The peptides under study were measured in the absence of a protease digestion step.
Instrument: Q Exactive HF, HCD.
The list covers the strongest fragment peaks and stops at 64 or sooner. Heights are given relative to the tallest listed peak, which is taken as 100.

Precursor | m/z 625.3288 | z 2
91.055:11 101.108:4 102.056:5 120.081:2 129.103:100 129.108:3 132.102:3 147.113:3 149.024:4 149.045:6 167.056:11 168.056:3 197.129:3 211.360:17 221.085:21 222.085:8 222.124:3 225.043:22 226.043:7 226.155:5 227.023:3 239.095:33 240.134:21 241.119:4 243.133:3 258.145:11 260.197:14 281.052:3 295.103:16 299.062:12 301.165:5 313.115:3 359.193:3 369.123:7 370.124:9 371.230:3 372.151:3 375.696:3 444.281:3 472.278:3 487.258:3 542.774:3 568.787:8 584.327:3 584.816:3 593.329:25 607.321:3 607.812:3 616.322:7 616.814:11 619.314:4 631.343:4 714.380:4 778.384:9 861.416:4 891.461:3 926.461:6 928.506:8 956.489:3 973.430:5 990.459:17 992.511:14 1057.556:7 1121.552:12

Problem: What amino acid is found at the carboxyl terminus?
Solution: The residue is leucine or isoleucine (L/I).

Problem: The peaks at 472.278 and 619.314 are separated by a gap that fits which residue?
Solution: The observed gap, 147.036, agrees with the residue mass of methionine (M) with oxidation, 147.035.

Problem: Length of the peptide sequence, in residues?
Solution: Residues: 10.

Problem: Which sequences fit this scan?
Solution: KETIM[+15.9949]NQEKL 0.99

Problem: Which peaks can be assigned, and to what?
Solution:
132.102  y(1)
260.197  y(2)
631.343  y(5)
778.384  y(6)
891.461  y(7)
992.511  y(8)
1121.552  y(9)
258.145  b(2)
359.193  b(3)
472.278  b(4)
619.314  b(5)
861.416  b(7)
990.459  b(8)
371.230  y(3)-H2O
714.380  y(6)-CH4SO
928.506  y(8)-CH4SO
1057.556  y(9)-CH4SO
240.134  b(2)-H2O
241.119  b(2)-NH3
926.461  b(8)-CH4SO
973.430  b(8)-NH3
101.108  a(1)
444.281  a(4)
593.329  p-CH4SO(2+)
616.322  p-H2O(2+)
616.814  p-NH3(2+)
372.151  int(NQE)
102.056  immonium E

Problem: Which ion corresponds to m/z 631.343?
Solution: m/z 631.343 is identified as y(5), representing the last 5 residues (NQEKL), charge 1+.

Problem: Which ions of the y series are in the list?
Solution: y1, y2, y5, y6, y7, y8 and y9.